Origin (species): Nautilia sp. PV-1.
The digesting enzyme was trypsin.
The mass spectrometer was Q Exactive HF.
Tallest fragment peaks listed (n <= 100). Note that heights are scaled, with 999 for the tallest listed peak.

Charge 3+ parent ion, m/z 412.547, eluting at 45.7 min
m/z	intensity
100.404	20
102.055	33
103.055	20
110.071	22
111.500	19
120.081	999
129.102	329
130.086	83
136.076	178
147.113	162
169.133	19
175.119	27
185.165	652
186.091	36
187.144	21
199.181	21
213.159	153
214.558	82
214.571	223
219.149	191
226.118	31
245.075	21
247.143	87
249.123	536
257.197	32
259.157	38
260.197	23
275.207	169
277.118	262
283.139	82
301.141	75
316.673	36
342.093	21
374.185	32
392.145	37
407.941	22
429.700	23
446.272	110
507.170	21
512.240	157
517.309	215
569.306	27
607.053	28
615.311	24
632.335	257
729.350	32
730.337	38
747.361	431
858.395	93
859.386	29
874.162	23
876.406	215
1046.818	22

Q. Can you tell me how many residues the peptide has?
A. Residue count: 11.

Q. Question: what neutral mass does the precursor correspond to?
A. It comes to 1234.619 Da, via (m/z − 1.00728) × 3.

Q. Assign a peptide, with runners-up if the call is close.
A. IVFEDN[+0.9840]AGNKK
Confidence: 99%

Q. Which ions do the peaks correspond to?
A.
mz,ion
102.06,immonium E
120.08,immonium F
129.10,y1-H2O
130.09,y1-NH3
147.11,y1
185.17,a2
213.16,b2
219.15,VF-CO internal
245.08,ED internal
247.14,VF internal
249.12,FE-CO internal
257.20,y2-H2O
259.16,y5++
275.21,y2
277.12,FE internal
316.67,y6++
374.19,y7++
392.15,FED internal
429.70,y8-H2O++
446.27,y4
507.17,FEDN[+0.9840] internal
512.24,y9++
517.31,y5
615.31,y6-NH3
632.34,y6
729.35,y7-H2O
730.34,y7-NH3
747.36,y7
858.40,y8-H2O
859.39,y8-NH3
876.41,y8

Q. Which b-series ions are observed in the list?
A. b2.

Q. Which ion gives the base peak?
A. m/z 120.081 is due to immonium F, that is, the immonium ion of phenylalanine.

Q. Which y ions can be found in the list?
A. y1, y2, y4, y5, y6, y7, y8 and y9.